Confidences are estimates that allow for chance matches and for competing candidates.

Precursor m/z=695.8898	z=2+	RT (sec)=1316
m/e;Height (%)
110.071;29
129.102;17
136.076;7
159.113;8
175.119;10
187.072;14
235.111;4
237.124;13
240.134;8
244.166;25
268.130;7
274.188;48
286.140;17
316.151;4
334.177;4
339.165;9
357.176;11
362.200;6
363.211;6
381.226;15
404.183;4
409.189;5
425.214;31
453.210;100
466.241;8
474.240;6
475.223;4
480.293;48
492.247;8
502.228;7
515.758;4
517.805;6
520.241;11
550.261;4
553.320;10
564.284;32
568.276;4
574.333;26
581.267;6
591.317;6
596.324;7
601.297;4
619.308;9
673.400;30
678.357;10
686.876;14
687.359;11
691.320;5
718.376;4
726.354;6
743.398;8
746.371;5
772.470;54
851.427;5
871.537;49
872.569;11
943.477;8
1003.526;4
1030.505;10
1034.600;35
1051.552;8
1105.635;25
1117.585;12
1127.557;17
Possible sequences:
#1 EGVAYVVVGKDVR: very strong
Monoisotopic mass: 1389.7616 Da
Mass error: +2.5 ppm
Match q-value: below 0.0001
Protein's organism: Akkermansia muciniphila
Fragment matches:
136.08	imm. Y
175.12	y(1)
187.07	b(2)
268.13	b(3)-18
274.19	y(2)
286.14	b(3)
334.18	internal-VAY
339.17	b(4)-18
357.18	b(4)
492.25	a(5)
502.23	b(5)-18
517.81	y(9)^2
520.24	b(5)
553.32	y(10)^2
574.33	y(5)
591.32	a(6)
601.30	b(6)-18
619.31	b(6)
673.40	y(6)
718.38	b(7)
772.47	y(7)
871.54	y(8)
1034.60	y(9)
1105.64	y(10)
1117.59	b(11)
Looks chimeric with: TYPSAEFGLNHR, 2+, precursor 696.34. Ions: y(5) 596.32, y(6) 743.40, y(8) 943.48, y(9) 1030.51, y(10) 1127.56

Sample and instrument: The sample analysed here came from Akkermansia muciniphila ATCC BAA-835. Sample conditions: strain: MucT (ATCC BAA-835); material: cells; medium: basal medium; treatment: vehicle control; time: 12 h. For digestion, trypsin was used. Peptides were fragmented with HCD and the spectra were recorded on Orbitrap Exploris 480.